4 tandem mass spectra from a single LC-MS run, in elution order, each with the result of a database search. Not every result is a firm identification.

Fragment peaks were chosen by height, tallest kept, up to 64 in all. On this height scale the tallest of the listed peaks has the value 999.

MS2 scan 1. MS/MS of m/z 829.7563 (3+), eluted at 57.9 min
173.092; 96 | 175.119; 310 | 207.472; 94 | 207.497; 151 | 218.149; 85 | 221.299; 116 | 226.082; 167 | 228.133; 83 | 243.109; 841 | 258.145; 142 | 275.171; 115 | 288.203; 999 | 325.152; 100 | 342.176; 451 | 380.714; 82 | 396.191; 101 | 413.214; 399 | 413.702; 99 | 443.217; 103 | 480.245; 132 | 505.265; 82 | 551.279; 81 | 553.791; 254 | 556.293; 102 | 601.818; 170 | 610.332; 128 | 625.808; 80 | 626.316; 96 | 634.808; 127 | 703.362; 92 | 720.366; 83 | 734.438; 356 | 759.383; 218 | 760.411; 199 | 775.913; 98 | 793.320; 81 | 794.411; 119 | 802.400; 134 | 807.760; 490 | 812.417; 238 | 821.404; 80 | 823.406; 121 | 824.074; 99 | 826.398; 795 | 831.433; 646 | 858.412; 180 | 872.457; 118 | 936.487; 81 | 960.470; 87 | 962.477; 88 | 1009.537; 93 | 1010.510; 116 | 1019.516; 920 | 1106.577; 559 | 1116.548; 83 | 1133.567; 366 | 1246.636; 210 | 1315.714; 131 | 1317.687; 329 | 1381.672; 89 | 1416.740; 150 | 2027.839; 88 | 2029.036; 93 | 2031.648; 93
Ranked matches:
- HRLVNAC[Dioxidation]LAEELPHIHAFEQK | 35%
Precursor neutral mass: 2486.247 Da
Ion assignments:
826.40	b7
831.43	y14^2+
1106.58	y9
553.79	y9^2+
759.38	y6
601.82	y10-NH3^2+
258.15	y2-NH3
610.33	y10^2+
634.81	b11^2+
872.46	y7
1010.51	b9
275.17	y2
443.22	internal LAEE
413.70	b7^2+
824.07	p-NH3^3+
1009.54	y8
1381.67	b12
960.47	b17-NH3^2+
505.27	y8^2+
551.28	y4
625.81	b11-H2O^2+

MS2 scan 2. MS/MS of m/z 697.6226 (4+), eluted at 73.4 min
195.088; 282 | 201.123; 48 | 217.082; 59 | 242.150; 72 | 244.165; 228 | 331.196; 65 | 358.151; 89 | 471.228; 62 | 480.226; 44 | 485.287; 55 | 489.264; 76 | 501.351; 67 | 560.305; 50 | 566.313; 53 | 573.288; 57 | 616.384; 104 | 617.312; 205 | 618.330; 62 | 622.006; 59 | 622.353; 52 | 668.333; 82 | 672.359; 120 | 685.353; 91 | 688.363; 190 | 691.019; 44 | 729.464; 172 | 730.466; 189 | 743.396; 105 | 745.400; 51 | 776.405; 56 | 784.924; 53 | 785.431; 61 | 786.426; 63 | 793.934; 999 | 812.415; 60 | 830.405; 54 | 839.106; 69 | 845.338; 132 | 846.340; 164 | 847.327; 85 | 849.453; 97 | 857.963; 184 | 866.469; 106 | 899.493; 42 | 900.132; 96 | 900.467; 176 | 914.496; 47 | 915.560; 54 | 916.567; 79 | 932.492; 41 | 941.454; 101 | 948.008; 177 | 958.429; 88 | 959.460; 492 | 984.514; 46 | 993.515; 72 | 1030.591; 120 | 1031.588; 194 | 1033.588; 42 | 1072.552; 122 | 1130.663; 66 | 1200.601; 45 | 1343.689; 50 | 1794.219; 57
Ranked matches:
- KSVEEVASEIQPFLRGAGSIAGASASPK with an M+1 precursor | 90%
Mods: none; Elemental formula: C121H200N34O41; Explained intensity: 49%; Precursor neutral mass: 2786.461 Da (M+1 peak); Residues whose order the peaks leave open: K1-E5, S8-E9, F13-S19, A21-G22, S24-A25, P27-K28
Ion assignments:
793.93	y17^2+
959.46	b9
244.17	y2
688.36	y8
857.96	y18^2+
1072.55	b10
672.36	b6
743.40	b7
941.45	b9-H2O
849.45	y18-NH3^2+
489.26	y5
993.52	b19^2+
242.15	internal IQ
331.20	y3
471.23	b9-H2O^2+
785.43	y17-NH3^2+
812.42	b8-H2O
217.08	internal SE
573.29	b5
784.92	y17-H2O^2+
745.40	y16^2+
560.31	y6
201.12	internal SI
914.50	y19^2+
984.51	b19-H2O^2+
1200.60	b11

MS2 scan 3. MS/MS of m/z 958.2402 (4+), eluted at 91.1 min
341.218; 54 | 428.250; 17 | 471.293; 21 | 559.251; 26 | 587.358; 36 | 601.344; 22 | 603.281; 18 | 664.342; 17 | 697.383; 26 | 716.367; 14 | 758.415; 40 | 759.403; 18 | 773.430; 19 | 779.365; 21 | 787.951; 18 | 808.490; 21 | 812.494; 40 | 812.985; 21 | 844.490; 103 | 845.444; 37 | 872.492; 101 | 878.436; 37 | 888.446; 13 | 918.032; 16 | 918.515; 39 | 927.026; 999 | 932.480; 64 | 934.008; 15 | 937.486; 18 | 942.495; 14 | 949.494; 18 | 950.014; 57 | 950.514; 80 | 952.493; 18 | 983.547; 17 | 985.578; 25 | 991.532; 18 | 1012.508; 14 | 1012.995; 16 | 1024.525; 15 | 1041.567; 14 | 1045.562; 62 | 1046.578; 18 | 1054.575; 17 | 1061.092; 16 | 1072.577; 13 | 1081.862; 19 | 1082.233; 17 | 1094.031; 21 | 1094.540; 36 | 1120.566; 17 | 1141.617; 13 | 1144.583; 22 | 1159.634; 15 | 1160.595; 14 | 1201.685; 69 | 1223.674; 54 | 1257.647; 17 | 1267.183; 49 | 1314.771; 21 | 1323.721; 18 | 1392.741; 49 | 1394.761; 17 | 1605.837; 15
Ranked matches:
- FRLEQVVPAFQ[Deamidated]DLVYGWNRHEVASVEGDPVIMK | 60%
Precursor neutral mass: 3828.932 Da
Ion assignments:
872.49	b7
932.48	b16^2+
587.36	y5
1094.54	y19^2+ iso1
1094.03	y19^2+
1081.86	b28^3+
773.43	b6
759.40	y7
1257.65	y22^2+
1024.53	b26^3+
1160.60	b19^2+
1012.51	y18^2+
716.37	b12^2+
888.45	y8

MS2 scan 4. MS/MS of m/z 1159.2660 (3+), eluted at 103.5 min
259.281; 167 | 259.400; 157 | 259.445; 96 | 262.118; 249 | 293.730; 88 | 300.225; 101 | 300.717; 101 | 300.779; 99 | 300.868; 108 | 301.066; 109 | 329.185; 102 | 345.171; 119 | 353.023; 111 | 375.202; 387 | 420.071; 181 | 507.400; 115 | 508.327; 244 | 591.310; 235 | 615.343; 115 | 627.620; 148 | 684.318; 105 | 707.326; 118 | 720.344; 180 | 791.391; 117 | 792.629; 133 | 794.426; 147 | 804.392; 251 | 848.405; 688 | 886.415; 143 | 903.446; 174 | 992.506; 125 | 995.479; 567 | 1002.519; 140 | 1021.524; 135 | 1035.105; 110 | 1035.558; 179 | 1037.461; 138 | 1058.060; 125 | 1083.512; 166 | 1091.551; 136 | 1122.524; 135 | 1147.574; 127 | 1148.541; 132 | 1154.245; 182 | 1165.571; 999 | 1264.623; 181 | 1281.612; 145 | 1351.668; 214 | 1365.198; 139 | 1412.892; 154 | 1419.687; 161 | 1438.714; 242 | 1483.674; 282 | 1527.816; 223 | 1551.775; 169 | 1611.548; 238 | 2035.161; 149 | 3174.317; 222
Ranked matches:
- NFIQTEAVVSKPFSLFDLSSVGLFGAETQQSK with an M+1 precursor | 90%
Mods: none; Elemental formula: C158H244N38O50; Explained intensity: 48%; Precursor neutral mass: 3474.776 Da (M+1 peak); Residues whose order the peaks leave open: N1-F2, Q4-A7, S10-D17, S20-V21, G22-L23, T28-K32
Ion assignments:
1165.57	y11
848.41	y8
995.48	y9
375.20	b3
804.39	b7
262.12	b2
1438.71	y14
591.31	y5
1351.67	y13
720.34	y6
903.45	b8
1551.78	y15
886.42	b8-NH3
1002.52	b9
1091.55	y10-NH3
1148.54	y11-NH3
1147.57	y11-H2O
345.17	y3-NH3
791.39	y7

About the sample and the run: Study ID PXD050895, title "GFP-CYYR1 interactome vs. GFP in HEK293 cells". Sample source (organism): Homo sapiens. Recorded for this sample: strain: HEK293; material: cell lysate; extract: GFP-Trap affinity pull-down. Enzymatic digestion was performed using trypsin. Recorded with HCD fragmentation (instrument: Q Exactive HF-X).